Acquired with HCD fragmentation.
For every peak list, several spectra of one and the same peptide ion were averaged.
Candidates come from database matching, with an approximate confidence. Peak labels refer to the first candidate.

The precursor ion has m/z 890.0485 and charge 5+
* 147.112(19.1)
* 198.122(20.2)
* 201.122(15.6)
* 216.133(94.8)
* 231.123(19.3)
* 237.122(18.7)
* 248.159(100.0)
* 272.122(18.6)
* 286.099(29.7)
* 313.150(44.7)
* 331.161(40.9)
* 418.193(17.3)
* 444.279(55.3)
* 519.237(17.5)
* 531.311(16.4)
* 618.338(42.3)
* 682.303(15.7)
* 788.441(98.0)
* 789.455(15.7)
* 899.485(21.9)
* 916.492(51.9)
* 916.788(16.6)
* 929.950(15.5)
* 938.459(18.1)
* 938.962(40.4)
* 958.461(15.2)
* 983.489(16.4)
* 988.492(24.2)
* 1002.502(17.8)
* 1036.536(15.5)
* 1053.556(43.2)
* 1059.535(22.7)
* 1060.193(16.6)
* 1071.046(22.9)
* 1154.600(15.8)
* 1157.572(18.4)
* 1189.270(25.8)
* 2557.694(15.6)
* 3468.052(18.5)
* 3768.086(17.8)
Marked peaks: 147.112 (y1), 198.122 (b2-H2O), 201.122 (internal SL), 216.133 (b2), 248.159 (y2), 272.122 (internal SSP), 313.150 (b3-H2O), 331.161 (b3), 418.193 (b4), 444.279 (y4), 519.237 (b5), 531.311 (y5), 618.338 (y6), 682.303 (b6), 788.441 (y8), 789.455 (y8 isotope), 899.485 (y9-NH3), 916.492 (y9), 929.950 (y17-NH3^2+), 938.459 (y17^2+), 938.962 (y17^2+ isotope), 1002.502 (y18^2+), 1036.536 (y10-NH3), 1053.556 (y10), 1059.535 (y28^3+), 1071.046 (y19^2+), 1154.600 (y11)
Top candidate: SKDSTYSLSSTLTLSKADYEKHKVYAC[Carbamidomethyl]EVTHQGLSSPVTK
Assignment confidence: 0.90
Runners-up: nothing close
Elemental formula: C193H309N51O67S
Backbone bonds with an ion: 18 of 39